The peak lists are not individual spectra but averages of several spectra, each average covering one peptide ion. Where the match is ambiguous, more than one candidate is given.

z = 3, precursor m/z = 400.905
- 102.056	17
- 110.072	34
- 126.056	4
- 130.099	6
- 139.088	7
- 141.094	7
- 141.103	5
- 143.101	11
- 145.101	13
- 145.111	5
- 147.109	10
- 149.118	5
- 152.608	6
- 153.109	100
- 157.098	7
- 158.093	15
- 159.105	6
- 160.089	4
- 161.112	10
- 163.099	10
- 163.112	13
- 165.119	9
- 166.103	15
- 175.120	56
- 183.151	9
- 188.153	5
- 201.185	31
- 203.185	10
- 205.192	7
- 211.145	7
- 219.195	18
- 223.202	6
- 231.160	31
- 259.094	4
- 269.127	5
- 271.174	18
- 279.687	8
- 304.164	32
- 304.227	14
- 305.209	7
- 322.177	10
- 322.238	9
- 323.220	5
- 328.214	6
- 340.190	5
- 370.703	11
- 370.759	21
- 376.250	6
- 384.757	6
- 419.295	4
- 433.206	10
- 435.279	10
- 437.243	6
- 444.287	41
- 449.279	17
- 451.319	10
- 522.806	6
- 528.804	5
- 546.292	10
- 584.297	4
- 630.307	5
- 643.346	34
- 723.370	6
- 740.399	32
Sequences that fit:
1. (+304.21)-RPPLEER: very strong, 99%
Mods: an iTRAQ 8-plex tag on the N-terminus
Molecular formula: C45[13C]7H89N16[15N]O15
Monoisotopic mass: 1199.6929 Da
Matched intensity: 39%
Source protein: Periplasmic chaperone Spy (spy, P77754)
Location: 78-84
Taxon: Escherichia coli
Residues whose order the peaks leave open: none
Fragment matches:
- 102.056	17 E immonium
- 110.072	34 ?
- 126.056	4 ?
- 130.099	6 ?
- 139.088	7 ?
- 141.094	7 ?
- 141.103	5 ?
- 143.101	11 ?
- 145.101	13 ?
- 145.111	5 ?
- 147.109	10 ?
- 149.118	5 ?
- 152.608	6 ?
- 153.109	100 ?
- 157.098	7 ?
- 158.093	15 y1-NH3
- 159.105	6 ?
- 160.089	4 ?
- 161.112	10 ?
- 163.099	10 ?
- 163.112	13 ?
- 165.119	9 ?
- 166.103	15 ?
- 175.120	56 y1
- 183.151	9 ?
- 188.153	5 ?
- 201.185	31 ?
- 203.185	10 ?
- 205.192	7 ?
- 211.145	7 ?
- 219.195	18 ?
- 223.202	6 ?
- 231.160	31 b1^2
- 259.094	4 ?
- 269.127	5 ?
- 271.174	18 b2-NH3^2
- 279.687	8 b2^2
- 304.164	32 y2
- 304.227	14 ?
- 305.209	7 ?
- 322.177	10 y5^2
- 322.238	9 ?
- 323.220	5 ?
- 328.214	6 b3^2
- 340.190	5 int PLE
- 370.703	11 y6^2
- 370.759	21 ?
- 376.250	6 b4-NH3^2
- 384.757	6 b4^2
- 419.295	4 ?
- 433.206	10 y3
- 435.279	10 ?
- 437.243	6 int PPLE
- 444.287	41 ?
- 449.279	17 b5^2
- 451.319	10 ?
- 522.806	6 ?
- 528.804	5 ?
- 546.292	10 y4
- 584.297	4 ?
- 630.307	5 ?
- 643.346	34 y5
- 723.370	6 y6-NH3
- 740.399	32 y6

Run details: This one is from Escherichia coli. The fragments were produced by HCD.